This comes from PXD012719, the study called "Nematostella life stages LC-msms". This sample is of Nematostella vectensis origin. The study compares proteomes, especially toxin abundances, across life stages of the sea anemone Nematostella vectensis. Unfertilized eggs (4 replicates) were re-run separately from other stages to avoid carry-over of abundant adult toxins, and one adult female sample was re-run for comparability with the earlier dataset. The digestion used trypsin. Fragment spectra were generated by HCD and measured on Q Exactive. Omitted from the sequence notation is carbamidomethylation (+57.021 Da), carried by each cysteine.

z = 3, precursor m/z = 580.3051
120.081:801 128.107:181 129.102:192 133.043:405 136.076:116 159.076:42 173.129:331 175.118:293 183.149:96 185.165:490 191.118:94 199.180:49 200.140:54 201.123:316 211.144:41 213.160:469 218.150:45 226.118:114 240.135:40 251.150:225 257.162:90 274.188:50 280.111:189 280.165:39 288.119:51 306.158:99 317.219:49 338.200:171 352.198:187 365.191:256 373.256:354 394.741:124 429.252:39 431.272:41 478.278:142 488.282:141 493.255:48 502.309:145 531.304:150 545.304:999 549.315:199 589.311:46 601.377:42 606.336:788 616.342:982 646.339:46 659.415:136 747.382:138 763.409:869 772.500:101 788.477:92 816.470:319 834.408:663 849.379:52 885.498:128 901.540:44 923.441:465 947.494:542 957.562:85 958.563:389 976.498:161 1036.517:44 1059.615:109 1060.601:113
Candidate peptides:
* LHNIAGPLCFAGDVVR: 99%
Mass error: -2.9 ppm | Matched intensity: 58% | Source protein: Orn/DAP/Arg decarboxylase 2 N-terminal domain-containing protein (NEMVEDRAFT_v1g237274, A7SHW6) | Organism: Nematostella vectensis | Neutral mass: 1737.893 Da | Order not shown by the fragments: L1-H2
Explained peaks: {"y1": 175.118, "y2": 274.188, "y3": 373.256, "y4": 488.282, "y5": 545.304, "y6": 616.342, "y7": 763.409, "y8": 923.441, "y9": 1036.517, "b2": 251.150, "b3": 365.191, "b4": 478.278, "b5": 549.315, "b6": 606.336, "b7++": 352.198, "b8": 816.470, "b9": 976.498, "y2-NH3": 257.162, "b5-H2O": 531.304, "b6-NH3": 589.311, "a8": 788.477, "int PL-CO": 183.149, "int PL": 211.144, "int AGP": 226.118, "imm. F": 120.081, "imm. C(cam)": 133.043}